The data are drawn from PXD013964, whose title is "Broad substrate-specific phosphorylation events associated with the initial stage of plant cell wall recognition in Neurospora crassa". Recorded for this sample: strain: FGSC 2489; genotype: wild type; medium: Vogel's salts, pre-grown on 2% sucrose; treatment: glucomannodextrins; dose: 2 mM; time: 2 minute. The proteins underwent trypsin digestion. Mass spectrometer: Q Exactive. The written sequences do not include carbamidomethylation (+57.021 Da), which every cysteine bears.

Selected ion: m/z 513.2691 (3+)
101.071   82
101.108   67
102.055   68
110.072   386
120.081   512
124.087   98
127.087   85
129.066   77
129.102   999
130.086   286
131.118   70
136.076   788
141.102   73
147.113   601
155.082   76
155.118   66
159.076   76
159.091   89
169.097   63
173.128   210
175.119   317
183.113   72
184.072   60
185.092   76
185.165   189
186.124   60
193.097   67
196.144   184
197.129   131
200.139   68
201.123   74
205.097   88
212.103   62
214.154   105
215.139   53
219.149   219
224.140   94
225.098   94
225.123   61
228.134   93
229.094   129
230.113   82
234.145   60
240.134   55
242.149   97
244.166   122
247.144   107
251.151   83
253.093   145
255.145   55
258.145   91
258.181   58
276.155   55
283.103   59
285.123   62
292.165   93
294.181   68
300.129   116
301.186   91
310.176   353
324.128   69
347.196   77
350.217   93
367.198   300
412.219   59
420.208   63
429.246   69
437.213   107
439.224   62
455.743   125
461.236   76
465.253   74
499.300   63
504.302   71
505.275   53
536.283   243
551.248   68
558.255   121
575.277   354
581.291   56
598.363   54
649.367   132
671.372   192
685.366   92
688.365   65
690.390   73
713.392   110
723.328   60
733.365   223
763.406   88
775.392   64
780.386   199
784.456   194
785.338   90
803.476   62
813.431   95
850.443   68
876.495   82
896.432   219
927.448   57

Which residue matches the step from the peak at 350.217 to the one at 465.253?
They sit 115.036 apart, and that matches aspartate (D) (residue mass 115.027).

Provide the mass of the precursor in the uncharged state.
Evaluating 3 × (m/z − 1.00728) gives 1536.785 Da.

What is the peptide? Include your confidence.
1) VLHDALNSINNAEK, probability 0.99

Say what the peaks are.
129.102  y1-H2O
147.113  y1
110.072  immonium H
575.277  y5
130.086  y1-NH3
536.283  b5
185.165  a2
649.367  b6
558.255  y5-NH3
300.129  NNA internal
437.213  LHDA internal
350.217  b3
258.145  y2-H2O
763.406  b7
347.196  y3
461.236  y4
465.253  b4
324.128  HDA internal
850.443  b8
102.055  immonium E
101.108  immonium K
688.365  y6
775.392  y7
276.155  y2

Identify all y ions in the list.
y1, y2, y3, y4, y5, y6 and y7.

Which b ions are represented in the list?
b3, b4, b5, b6, b7 and b8.

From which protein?
Small ribosomal subunit protein uS8 (crp-27, Q7RV75), residues 6 to 19.